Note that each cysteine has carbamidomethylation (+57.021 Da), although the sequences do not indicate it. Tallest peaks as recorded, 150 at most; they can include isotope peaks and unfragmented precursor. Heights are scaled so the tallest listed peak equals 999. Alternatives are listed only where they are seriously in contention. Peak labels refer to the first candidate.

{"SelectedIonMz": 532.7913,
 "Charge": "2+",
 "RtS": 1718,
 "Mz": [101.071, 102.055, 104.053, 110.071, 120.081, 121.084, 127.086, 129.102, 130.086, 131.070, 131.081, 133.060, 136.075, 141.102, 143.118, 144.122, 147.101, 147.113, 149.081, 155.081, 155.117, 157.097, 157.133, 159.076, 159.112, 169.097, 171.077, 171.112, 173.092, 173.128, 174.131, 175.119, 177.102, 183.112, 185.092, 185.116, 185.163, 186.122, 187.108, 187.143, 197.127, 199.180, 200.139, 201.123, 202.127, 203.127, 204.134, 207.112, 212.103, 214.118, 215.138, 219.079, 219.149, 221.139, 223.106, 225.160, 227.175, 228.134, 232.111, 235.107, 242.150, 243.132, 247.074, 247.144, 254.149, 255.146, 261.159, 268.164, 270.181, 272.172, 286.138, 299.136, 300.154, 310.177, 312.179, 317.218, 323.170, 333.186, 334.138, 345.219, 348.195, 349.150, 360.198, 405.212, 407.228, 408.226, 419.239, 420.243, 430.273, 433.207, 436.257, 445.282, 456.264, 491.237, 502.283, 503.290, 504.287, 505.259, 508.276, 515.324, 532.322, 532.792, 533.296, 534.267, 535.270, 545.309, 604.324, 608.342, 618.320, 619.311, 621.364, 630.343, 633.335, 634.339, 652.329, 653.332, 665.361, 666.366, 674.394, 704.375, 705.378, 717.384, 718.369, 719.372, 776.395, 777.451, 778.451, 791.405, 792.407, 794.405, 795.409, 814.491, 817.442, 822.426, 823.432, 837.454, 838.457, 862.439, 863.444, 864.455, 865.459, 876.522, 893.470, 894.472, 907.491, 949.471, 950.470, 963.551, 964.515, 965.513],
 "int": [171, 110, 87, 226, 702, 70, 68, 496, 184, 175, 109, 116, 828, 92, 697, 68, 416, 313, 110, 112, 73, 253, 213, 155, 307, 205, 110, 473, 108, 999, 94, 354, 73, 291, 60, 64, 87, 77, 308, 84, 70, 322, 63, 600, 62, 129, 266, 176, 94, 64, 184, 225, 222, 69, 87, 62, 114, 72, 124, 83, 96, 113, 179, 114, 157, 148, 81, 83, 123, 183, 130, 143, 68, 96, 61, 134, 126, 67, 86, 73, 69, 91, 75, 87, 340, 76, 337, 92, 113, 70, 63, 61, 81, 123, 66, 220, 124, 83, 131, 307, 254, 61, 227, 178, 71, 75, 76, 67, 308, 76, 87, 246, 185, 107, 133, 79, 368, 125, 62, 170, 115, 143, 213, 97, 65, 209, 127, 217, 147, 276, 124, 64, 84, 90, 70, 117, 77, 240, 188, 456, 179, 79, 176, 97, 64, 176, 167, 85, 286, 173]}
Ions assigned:
| m/z | ion |
|---|---|
| 175.119 | y1 |
| 333.186 | y3 |
| 503.290 | y5 |
| 618.320 | y6 |
| 717.384 | y7 |
| 864.455 | y8 |
| 201.123 | b2 |
| 348.195 | b3 |
| 633.335 | b6 |
| 183.112 | b2-H2O |
| 173.128 | a2 |
| 532.792 | parent++ |
| 286.138 | int VDA |
| 433.207 | int FVDA |
| 120.081 | immonium F |
| 121.084 | immonium F isotope |
| 174.131 | a2 isotope |
| 202.127 | b2 isotope |
| 634.339 | b6 isotope |
| 865.459 | y8 isotope |
Best candidate: TVFVDAVTGR (0.95)
Molecular formula: C47H77N13O15
Precursor mass error: +1.7 ppm
Intensity explained: 21%
Precursor neutral mass: 1063.568 Da
Residues the ladder does not order: T1-V2, T8-G9
Looks chimeric with: VGLEGYQIGK/2 at m/z 532.29, with y1 147.113, b2 157.097, y2 204.134, b3 270.181, y3 317.218, y5 608.342, b6 619.311, y6 665.361, y7 794.405, y8 907.491

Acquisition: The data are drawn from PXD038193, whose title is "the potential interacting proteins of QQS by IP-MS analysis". Taxon: Arabidopsis thaliana. Anthers at flower stages 12-15 were collected; proteins were immunoprecipitated via the FLAG or GFP tag and analysed by LC-MS/MS on an LTQ instrument. Recorded for this sample: material: anthers; time: flower stage 12-15; genotype: QQS overexpression (35S:QQS-GFP); extract: anti-GFP immunoprecipitation. Digestion of the proteins employed trypsin. The fragmentation method was HCD, and the measurements were made on LTQ.